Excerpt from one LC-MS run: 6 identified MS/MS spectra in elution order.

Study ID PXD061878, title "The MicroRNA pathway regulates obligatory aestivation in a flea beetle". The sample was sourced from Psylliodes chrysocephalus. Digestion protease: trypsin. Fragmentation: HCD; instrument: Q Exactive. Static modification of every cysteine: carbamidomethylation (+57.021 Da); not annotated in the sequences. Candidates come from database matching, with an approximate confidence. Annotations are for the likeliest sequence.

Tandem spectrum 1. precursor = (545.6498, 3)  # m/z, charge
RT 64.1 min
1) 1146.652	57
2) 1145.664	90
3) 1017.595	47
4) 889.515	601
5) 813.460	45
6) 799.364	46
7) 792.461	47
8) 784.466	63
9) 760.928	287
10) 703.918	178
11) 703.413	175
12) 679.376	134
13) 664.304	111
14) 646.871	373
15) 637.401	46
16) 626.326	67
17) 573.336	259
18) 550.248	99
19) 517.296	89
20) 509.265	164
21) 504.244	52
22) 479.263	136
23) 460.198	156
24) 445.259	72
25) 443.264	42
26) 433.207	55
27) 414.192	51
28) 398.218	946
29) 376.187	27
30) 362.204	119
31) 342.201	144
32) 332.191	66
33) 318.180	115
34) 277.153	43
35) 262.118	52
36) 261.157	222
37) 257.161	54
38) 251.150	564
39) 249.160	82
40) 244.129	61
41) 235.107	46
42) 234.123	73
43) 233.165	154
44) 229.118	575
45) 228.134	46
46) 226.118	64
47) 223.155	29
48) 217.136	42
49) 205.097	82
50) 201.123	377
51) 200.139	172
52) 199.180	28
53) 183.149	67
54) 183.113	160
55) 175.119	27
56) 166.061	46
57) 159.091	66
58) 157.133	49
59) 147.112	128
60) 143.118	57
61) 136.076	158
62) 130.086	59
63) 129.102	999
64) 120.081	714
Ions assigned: 147.11 [y1], 261.16 [y2], 362.20 [y3], 509.27 [y4], 679.38 [y6], 792.46 [y7], 889.52 [y8], 445.26 [y8(2+)], 1017.60 [y9], 1145.66 [y11], 573.34 [y11(2+)], 646.87 [y12(2+)], 703.41 [y13(2+)], 760.93 [y14(2+)], 229.12 [b2], 342.20 [b3], 129.10 [y1-H2O], 130.09 [y1-NH3], 244.13 [y2-NH3], 201.12 [a2], 200.14 [int(AK)], 205.10 [int(FG)], 257.16 [int(GAK)], 318.18 [int(LFG)], 376.19 [int(DLF)], 433.21 [int(DLFG)], 120.08 [immonium F], 703.92 [y13(2+)+i]
Match: IDLFGAKPLGIFTNK as its M+1 isotope 0.99
Bond coverage: 12 of 14; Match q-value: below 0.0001; From protein: Small ribosomal subunit protein mS31 (PSYICH_LOCUS6676, A0A9P0GDX9)

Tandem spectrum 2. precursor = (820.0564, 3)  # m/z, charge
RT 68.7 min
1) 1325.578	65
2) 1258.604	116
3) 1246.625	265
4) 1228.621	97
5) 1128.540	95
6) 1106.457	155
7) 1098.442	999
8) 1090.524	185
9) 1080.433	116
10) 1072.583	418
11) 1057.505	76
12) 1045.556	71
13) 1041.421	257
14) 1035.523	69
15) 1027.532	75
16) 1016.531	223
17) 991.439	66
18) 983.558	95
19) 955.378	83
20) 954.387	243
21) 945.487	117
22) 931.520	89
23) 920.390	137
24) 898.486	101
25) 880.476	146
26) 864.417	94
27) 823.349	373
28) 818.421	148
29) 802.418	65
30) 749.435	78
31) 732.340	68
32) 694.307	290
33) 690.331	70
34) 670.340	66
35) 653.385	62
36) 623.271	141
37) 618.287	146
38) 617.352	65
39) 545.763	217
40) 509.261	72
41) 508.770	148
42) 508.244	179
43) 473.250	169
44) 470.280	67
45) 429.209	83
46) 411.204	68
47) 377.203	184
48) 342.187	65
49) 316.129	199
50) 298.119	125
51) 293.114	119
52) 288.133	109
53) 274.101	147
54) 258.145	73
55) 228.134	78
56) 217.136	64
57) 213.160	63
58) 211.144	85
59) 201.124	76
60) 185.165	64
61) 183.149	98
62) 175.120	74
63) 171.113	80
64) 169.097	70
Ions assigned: 377.20 [y3], 508.24 [y4], 623.27 [y5], 694.31 [y6], 823.35 [y7], 954.39 [y8], 1041.42 [y9], 1098.44 [y10], 1325.58 [y13], 316.13 [b2], 429.21 [b3], 898.49 [b7], 1045.56 [b8], 1246.63 [b11], 258.15 [y2-H2O], 1080.43 [y10-H2O], 298.12 [b2-H2O], 411.20 [b3-H2O], 749.44 [b6-H2O], 880.48 [b7-H2O], 1228.62 [b11-H2O], 288.13 [a2], 171.11 [int(GI)], 183.15 [int(PI-CO)], 211.14 [int(PI)], 228.13 [int(GGI)], 342.19 [int(PIM)], 470.28 [int(KPIM)]
Match: EWIKPIMFSGGIGSMEADMTEK as its M+1 isotope 0.99
Bond coverage: 14 of 21; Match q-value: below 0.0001; From protein: Phosphoribosylformylglycinamidine synthase (PSYICH_LOCUS4758, A0A9P0CKA6)

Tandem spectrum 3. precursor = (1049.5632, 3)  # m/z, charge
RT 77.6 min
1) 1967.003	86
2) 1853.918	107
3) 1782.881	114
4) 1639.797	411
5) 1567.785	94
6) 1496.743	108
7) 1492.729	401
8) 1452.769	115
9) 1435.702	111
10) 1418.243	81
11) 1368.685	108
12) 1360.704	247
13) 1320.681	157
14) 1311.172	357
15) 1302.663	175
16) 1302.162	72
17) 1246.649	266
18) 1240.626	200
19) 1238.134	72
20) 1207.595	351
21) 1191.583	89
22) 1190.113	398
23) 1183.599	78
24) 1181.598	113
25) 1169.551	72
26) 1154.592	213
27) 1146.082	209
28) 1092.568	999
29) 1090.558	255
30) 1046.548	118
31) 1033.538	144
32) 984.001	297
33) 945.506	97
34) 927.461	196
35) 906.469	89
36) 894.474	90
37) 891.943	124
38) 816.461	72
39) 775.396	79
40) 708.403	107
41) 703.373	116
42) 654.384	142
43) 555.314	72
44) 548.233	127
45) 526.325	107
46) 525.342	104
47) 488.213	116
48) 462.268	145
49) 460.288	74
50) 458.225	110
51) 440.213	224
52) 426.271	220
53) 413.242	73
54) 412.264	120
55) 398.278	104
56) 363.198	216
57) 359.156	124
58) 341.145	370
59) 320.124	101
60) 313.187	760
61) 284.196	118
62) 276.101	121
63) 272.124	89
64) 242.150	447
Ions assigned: 460.29 [y4], 703.37 [y6], 816.46 [y7], 945.51 [y8], 1046.55 [y9], 1183.60 [y10], 1240.63 [y11], 1368.69 [y12], 1496.74 [y13], 1567.79 [y14], 1782.88 [y16], 891.94 [y16(2+)], 1853.92 [y17], 927.46 [y17(2+)], 1967.00 [y18], 984.00 [y18(2+)], 1033.54 [y19(2+)], 1090.56 [y20(2+)], 1154.59 [y21(2+)], 1190.11 [y22(2+)], 1246.65 [y23(2+)], 1311.17 [y24(2+)], 1360.70 [y25(2+)], 1452.77 [y27(2+)], 242.15 [b2], 313.19 [b3], 426.27 [b4], 525.34 [b5], 654.38 [b6], 775.40 [y14-H2O(2+)], 1146.08 [y21-NH3(2+)], 1181.60 [y22-NH3(2+)], 1238.13 [y23-NH3(2+)], 1302.16 [y24-H2O(2+)], 1302.66 [y24-NH3(2+)], 1092.57 [b21-NH3(2+)], 398.28 [a4], 284.20 [int(ALV)], 413.24 [int(ALVE)], 458.23 [int(TEIN)]
Match: LQALVELAQNVLANTAQQGHTEINETLAR as its M+1 isotope 0.99
Bond coverage: 22 of 28; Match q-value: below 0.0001; From protein: KASH domain-containing protein (PSYICH_LOCUS12718, A0A9P0D983)

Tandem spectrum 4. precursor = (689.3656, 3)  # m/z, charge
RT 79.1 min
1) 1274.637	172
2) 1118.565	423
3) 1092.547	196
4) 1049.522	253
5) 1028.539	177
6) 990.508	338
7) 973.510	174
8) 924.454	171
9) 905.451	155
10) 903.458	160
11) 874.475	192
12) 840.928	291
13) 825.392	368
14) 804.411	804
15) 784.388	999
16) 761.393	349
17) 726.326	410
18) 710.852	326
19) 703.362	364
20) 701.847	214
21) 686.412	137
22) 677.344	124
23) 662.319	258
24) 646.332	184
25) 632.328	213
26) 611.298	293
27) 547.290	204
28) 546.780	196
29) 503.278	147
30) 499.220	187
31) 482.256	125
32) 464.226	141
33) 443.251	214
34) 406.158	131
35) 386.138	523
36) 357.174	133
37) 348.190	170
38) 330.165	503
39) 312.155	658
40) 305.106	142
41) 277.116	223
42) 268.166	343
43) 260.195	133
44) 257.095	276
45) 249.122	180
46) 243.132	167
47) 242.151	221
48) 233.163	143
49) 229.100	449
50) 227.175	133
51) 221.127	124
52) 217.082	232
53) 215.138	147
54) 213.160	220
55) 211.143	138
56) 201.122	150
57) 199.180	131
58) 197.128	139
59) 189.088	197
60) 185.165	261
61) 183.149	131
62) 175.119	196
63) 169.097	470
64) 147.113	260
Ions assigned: 147.11 [y1], 260.20 [y2], 503.28 [y4], 632.33 [y5], 703.36 [y6], 804.41 [y7], 990.51 [y9], 1118.57 [y11], 1274.64 [y13], 217.08 [b2], 330.17 [b3], 443.25 [b4], 677.34 [b6], 312.16 [b3-H2O], 189.09 [a2], 242.15 [int(ALG)], 348.19 [int(LYA)], 357.17 [int(NEL)]
Match: DTILYALGVGASVTAENELK as its M+2 isotope 0.99
Bond coverage: 13 of 19; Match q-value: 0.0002; From protein: Peroxisomal multifunctional enzyme type 2 (PSYICH_LOCUS8535, A0A9P0GF57)

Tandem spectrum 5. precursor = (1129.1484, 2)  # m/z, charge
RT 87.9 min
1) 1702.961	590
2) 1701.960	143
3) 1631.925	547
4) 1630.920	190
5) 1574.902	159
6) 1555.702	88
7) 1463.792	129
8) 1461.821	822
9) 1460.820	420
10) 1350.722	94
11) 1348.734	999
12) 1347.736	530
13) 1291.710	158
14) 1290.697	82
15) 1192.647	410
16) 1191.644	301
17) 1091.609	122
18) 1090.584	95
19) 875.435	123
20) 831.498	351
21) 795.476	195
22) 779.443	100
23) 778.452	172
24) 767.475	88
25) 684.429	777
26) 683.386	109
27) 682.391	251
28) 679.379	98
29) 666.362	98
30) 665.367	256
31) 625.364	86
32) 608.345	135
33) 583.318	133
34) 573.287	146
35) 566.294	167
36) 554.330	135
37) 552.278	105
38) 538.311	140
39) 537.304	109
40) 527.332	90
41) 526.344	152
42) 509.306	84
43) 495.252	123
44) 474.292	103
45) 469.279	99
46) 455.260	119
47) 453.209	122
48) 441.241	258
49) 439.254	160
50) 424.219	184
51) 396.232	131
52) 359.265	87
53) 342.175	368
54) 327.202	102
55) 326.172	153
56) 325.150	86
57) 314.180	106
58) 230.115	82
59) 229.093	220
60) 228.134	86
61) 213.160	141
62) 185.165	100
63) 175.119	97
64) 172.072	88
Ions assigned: 359.27 [y3], 474.29 [y4], 684.43 [y6], 831.50 [y7], 1191.64 [y10], 1347.74 [y12], 1460.82 [y13], 1630.92 [y15], 1701.96 [y16], 213.16 [b2], 327.20 [b3], 441.24 [b5], 554.33 [b6], 625.36 [b7], 682.39 [b8], 795.48 [b9], 424.22 [b5-NH3], 537.30 [b6-NH3], 608.35 [b7-NH3], 665.37 [b8-NH3], 778.45 [b9-NH3], 185.17 [a2], 767.48 [a9], 172.07 [int(NG)], 228.13 [int(GGI)], 229.09 [int(NGG)], 326.17 [int(PLD)], 342.18 [int(NGGI)], 439.25 [int(PLDL)], 538.31 [b6-NH3+i], 1192.65 [y10+i], 1348.73 [y12+i], 1461.82 [y13+i], 1631.93 [y15+i], 1702.96 [y16+i]
Match: IVNGGIAGIIGVTCVFPLDLVK as its M+2 isotope 0.99
Bond coverage: 13 of 21; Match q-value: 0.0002; From protein: Mitochondrial glutamate carrier 2 (PSYICH_LOCUS8794, A0A9P0GGW2)

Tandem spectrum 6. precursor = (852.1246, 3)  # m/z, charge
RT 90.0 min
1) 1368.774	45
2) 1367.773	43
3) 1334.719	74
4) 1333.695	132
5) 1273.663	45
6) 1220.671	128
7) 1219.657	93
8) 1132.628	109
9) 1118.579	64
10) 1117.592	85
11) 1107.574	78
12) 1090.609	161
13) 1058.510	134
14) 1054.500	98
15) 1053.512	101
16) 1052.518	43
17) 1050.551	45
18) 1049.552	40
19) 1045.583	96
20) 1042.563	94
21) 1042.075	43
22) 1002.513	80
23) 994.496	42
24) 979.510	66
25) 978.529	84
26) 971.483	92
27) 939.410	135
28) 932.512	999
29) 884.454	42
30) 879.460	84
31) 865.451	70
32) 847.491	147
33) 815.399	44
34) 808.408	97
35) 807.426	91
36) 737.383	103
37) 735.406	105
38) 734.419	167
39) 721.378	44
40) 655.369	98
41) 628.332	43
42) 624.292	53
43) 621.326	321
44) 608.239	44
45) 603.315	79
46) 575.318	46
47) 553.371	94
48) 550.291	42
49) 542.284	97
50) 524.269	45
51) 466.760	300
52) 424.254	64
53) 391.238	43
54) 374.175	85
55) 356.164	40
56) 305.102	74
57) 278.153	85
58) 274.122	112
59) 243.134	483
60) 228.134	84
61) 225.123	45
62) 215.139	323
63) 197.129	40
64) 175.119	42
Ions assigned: 278.15 [y2], 391.24 [y3], 621.33 [y5], 734.42 [y6], 932.51 [y8], 466.76 [y8(2+)], 1045.58 [y9], 1132.63 [y10], 1219.66 [y11], 1333.70 [y12], 1042.08 [y19(2+)], 1090.61 [y20(2+)], 243.13 [b2], 374.18 [b3], 879.46 [b8], 994.50 [b9], 1107.57 [b10], 1220.67 [b11], 1334.72 [b12], 603.32 [y5-H2O], 225.12 [b2-H2O], 356.16 [b3-H2O], 215.14 [a2], 228.13 [int(LN)], 524.27 [int(PPTLD)], 542.28 [int(PTITE)], 655.37 [int(PTITEI)]
Match: EIMPPPTLDLLNSSLPTITEIMK as its M+1 isotope 0.99
Bond coverage: 15 of 22; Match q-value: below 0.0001; From protein: Splicing factor 45 (PSYICH_LOCUS5990, A0A9P0GCU4)